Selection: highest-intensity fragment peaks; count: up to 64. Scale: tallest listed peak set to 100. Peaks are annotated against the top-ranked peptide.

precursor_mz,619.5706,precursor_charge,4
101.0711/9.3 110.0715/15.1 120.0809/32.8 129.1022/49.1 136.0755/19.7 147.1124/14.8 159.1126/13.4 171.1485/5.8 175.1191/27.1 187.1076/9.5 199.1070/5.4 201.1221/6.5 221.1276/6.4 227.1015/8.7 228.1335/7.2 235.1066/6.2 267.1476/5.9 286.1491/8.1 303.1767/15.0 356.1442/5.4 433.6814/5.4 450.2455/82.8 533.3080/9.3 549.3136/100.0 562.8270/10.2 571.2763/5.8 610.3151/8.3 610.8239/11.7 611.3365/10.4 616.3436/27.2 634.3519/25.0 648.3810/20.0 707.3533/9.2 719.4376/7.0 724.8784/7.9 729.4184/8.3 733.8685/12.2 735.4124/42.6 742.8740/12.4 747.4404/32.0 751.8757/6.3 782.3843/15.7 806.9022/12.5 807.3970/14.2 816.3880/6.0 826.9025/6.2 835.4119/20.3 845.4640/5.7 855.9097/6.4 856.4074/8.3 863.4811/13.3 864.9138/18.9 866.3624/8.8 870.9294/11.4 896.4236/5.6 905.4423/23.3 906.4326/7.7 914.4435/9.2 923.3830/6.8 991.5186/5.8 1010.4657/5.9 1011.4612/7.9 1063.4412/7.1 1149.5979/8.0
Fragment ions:
175.12  y_1
303.18  y_2
450.25  y_3
549.31  y_4
648.38  y_5
735.41  y_6
863.48  y_8
991.52  y_9
1149.60  y_11
751.88  y_14(2+)
816.39  y_15(2+)
864.91  y_16(2+)
533.31  b_5
634.35  b_6
747.44  b_7
707.35  b_13(2+)
742.87  b_14(2+)
806.90  b_15(2+)
835.41  b_16(2+)
870.93  b_17(2+)
914.44  b_18(2+)
286.15  y_2-NH3
845.46  y_8-H2O
855.91  y_16-H2O(2+)
856.41  y_16-NH3(2+)
616.34  b_6-H2O
733.87  b_14-H2O(2+)
826.90  b_16-NH3(2+)
905.44  b_18-H2O(2+)
159.11  int. SV-CO
187.11  int. SV
199.11  int. PE-CO
201.12  int. SL
227.10  int. PE
356.14  int. PEE
101.07  immonium Q
110.07  immonium H
120.08  immonium F
807.40  b_15(2+) M+1
Peptide candidates:
* KFGSLTLPEESHSAQGASVVFQR (secure)
Modified residues: none | Elemental formula: C109H171N31O35 | Calculated mass: 2474.2554 Da | Backbone bonds with an ion: 16 of 22 | Protein: Regulator of microtubule dynamics protein 2 (Rmdn2, Q8BSE0) | Protein positions: 48-70 | Taxon: Mus musculus | Neutral mass: 2474.253 Da | Residues whose order the peaks leave open: K1-L5, E10-H12

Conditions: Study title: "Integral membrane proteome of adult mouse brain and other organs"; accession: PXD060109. The sample derives from Mus musculus. Recorded for this sample: genotype: wild type; material: lung; extract: integral membrane fraction (carbonate-extracted); time: adult. The digest was prepared with trypsin.